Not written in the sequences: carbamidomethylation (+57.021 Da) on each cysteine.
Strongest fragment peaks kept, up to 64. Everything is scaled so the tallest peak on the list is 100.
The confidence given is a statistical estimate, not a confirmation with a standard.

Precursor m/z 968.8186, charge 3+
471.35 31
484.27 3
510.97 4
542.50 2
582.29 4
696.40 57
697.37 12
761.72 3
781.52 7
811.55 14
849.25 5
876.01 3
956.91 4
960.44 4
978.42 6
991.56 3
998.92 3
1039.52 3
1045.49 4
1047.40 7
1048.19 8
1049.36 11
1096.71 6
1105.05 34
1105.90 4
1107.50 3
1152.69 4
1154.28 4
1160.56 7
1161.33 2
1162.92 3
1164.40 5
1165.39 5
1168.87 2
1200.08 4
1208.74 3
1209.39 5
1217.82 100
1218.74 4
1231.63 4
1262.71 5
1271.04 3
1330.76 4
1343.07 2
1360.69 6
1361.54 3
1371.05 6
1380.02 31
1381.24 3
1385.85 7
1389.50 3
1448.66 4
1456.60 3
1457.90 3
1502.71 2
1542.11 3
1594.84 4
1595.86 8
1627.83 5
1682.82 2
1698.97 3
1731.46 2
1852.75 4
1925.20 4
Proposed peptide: S[Phospho]PVFASPLVADPVSFSALDLDPGAPQVK
Chance of being right: 0.90
Could also be: SPVFAS[Phospho]PLVADPVSFSALDLDPGAPQVK, 0.10
These differ only in where the modification sits.
Formula: C130H203N30O43P
Calculated monoisotopic mass: 2903.4358 Da
Precursor error: -0.6 ppm
Share of listed intensity explained: 66%
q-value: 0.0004
Residues whose order the peaks leave open: S1-V9, P12-V13, S16-A17, D19-L20, P22-G23, P25-V27
Annotated peaks for the first candidate: 471.35 -> y4, 542.50 -> y5 +A, 696.40 -> y7 +PG, 811.55 -> y8 +D, 1039.52 -> y10 +DL, 1152.69 -> y11 +L, 1457.90 -> y14 +FSA, 978.42 -> b9, 1049.36 -> b10 +A, 1164.40 -> b11 +D, 1360.69 -> b13 +PV, 1594.84 -> b15 +SF, 1105.05 -> b21++, 1217.82 -> b24++ +PGA, 1380.02 -> b27++ +PQV, 484.27 -> b5-H3PO4, 781.52 -> b8-H3PO4, 960.44 -> b9-H2O, 1168.87 -> b24-H3PO4++, 697.37 -> y7 iso1, 1361.54 -> b13 iso1

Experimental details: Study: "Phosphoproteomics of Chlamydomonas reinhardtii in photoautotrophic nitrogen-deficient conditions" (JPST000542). Experimental condition: organism: Chlamydomonas reinhardtii; material: cells; genotype: wild type; medium: photoautotrophic, nitrogen-deficient, air with 5% CO2. Protein digestion was performed with trypsin. Source instrument: LTQ Orbitrap. Fragment tolerance: 0.5 m/z.